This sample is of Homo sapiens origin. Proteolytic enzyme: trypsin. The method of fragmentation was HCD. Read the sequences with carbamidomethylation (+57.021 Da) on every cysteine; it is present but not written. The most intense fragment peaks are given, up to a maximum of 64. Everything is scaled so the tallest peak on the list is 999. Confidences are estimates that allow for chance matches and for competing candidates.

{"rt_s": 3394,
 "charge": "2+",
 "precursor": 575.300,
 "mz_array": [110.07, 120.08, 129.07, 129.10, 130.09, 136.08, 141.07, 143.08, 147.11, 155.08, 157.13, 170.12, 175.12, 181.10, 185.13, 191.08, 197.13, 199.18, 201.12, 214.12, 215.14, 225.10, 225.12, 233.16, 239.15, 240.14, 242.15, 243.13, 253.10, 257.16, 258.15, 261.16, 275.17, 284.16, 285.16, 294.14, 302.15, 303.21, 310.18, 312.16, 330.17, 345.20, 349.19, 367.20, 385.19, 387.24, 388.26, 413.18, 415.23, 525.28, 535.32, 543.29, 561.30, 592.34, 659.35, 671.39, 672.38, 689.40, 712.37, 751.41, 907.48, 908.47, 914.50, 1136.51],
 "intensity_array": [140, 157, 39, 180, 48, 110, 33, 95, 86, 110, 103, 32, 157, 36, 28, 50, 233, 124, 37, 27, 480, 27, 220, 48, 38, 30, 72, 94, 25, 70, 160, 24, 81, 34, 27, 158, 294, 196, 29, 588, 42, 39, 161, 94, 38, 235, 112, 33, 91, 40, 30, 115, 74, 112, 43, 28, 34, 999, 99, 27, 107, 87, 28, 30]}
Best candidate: ELSMPGFIQK [almost certain, 99%]
Modified residues: none; Elemental formula: C52H84N12O15S; Intensity explained: 61%; Cleavages seen: 8 of 9; Organism: Homo sapiens; Neutral mass: 1148.585 Da; Order not shown by the fragments: E1-L2
Marked peaks:
y1	147.11
y2	275.17
y3	388.26
y4	535.32
y5	592.34
y6	689.40
y6²⁺	345.20
y8	907.48
b2	243.13
b3	330.17
y1-H2O	129.10
y1-NH3	130.09
y2-H2O	257.16
y2-NH3	258.15
y6-NH3	672.38
b2-H2O	225.12
b3-H2O	312.16
a2	215.14
int PG	155.08
int LS	201.12
int FI-CO	233.16
int IQ	242.15
int FI	261.16
int PGF	302.15
int PGFI	415.23
int PGFIQ	543.29
F immonium	120.08